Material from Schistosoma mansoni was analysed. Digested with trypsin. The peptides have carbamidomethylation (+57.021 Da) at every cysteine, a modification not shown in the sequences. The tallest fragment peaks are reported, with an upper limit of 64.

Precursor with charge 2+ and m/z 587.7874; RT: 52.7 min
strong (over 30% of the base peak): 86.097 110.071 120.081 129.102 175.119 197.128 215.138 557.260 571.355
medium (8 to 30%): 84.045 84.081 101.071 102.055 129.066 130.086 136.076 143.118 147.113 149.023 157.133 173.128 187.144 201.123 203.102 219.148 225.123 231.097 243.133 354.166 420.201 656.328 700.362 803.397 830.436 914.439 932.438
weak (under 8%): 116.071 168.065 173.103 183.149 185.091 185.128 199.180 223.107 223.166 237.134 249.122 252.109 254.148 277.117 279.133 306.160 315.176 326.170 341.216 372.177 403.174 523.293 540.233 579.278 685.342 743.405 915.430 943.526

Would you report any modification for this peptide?
No, none.

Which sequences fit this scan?
EIEFVHNMR (confidence 99%)

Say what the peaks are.
immonium E-H2O: 84.045
immonium L/I: 86.097
a1: 102.055
immonium H: 110.071
immonium F: 120.081
y1: 175.119
a2: 215.138
b2-H2O: 225.123
VH internal: 237.134
b2: 243.133
EF-CO internal: 249.122
HN internal: 252.109
EF internal: 277.117
y4 2+: 279.133
y2: 306.160
b3-H2O: 354.166
b3: 372.177
y3-NH3: 403.174
y3: 420.201
y4-NH3: 540.233
y4: 557.260
parent-NH3 2+: 579.278
y5: 656.328
y6: 803.397
y7: 932.438

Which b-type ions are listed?
b2 and b3.

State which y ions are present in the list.
y1, y2, y3, y4, y5, y6 and y7.

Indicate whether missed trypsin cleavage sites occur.
No.

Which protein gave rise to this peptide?
EF-hand domain-containing protein (A0A5K4FCA5), residues 277 to 285.